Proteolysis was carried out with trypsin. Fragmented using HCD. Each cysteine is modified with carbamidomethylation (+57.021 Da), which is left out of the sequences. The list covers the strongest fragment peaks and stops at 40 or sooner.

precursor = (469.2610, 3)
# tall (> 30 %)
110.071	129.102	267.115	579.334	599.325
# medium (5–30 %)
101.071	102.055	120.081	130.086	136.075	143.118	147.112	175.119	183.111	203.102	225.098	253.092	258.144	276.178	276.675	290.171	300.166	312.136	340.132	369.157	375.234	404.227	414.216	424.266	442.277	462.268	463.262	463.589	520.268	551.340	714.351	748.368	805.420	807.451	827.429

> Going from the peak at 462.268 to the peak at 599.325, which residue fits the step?
Gap 137.057: histidine (H), residue mass 137.059.

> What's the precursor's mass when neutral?
A neutral mass of 1404.761 Da follows from (m/z − 1.00728) × 3.

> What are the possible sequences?
RALTHIDHSLSR
Conf.: near certain

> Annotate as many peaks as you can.
110.071: immonium H
175.119: y1
225.098: int(HS)
253.092: int(DH)
290.171: b5^2
300.166: y5^2
375.234: y3
404.227: b7^2
424.266: b4-18
442.277: b4
462.268: y4
463.589: parent-17^3
551.340: a5
579.334: b5
599.325: y5
714.351: y6
807.451: b7
827.429: y7

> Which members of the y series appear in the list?
y1, y3, y4, y5, y6 and y7.

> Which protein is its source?
Methionine--tRNA ligase, cytoplasmic (MARS1, P56192), residues 119 to 130.

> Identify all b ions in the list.
b4, b5 and b7.

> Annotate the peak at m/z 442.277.
Identity of m/z 442.277: b4 - the first 4 residues (RALT), charge 1+.